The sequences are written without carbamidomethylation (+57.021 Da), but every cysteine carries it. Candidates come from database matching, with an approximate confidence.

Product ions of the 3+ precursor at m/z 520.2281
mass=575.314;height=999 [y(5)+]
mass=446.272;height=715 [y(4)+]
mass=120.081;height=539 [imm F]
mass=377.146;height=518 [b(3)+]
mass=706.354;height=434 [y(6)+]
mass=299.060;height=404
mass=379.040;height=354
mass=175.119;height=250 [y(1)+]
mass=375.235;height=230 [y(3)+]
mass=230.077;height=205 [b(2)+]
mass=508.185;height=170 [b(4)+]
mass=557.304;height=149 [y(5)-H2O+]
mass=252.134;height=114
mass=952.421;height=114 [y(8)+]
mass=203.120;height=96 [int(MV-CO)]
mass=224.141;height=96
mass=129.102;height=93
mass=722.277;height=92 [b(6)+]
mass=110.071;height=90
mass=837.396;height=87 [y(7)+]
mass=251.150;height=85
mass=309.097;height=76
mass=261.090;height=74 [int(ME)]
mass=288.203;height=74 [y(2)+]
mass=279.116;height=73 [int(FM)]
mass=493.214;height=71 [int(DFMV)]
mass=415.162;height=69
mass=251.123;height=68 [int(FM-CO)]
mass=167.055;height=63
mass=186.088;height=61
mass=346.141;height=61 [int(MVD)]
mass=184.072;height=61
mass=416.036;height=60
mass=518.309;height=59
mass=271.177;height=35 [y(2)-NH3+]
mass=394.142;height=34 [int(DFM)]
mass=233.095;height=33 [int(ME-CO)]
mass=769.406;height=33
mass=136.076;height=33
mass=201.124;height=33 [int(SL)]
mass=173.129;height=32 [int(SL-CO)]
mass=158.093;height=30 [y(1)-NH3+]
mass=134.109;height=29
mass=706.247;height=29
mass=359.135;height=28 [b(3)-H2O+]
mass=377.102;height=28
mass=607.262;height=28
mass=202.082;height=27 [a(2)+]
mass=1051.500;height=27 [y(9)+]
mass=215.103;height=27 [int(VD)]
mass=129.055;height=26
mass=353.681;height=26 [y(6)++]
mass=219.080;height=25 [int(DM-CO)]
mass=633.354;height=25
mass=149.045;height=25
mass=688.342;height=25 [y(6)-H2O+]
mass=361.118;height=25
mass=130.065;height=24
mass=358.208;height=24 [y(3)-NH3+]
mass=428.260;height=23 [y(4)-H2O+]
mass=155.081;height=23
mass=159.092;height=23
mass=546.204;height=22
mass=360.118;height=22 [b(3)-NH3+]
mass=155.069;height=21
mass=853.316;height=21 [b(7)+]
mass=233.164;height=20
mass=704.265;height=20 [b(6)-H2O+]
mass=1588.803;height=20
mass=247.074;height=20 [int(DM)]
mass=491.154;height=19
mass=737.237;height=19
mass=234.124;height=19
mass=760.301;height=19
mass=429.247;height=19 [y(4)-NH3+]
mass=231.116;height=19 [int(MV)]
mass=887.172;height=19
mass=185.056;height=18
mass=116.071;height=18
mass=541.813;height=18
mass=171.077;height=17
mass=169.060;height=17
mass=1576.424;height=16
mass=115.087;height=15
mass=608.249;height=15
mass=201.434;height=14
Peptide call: NDFMVDMMEASLR
Reliability: near certain
Competing matches: nothing close
PTMs: none
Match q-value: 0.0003
From protein: Translocon-associated protein subunit alpha (NEMVEDRAFT_v1g90748, A7RRI8)
Protein positions: 118-130
Species: Nematostella vectensis

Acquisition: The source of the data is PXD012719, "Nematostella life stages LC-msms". The sample was sourced from Nematostella vectensis. Proteins were subjected to digestion with trypsin. Analysis was carried out on Q Exactive. Where isotope peaks gave a fragment's charge, it was converted to its singly charged m/z.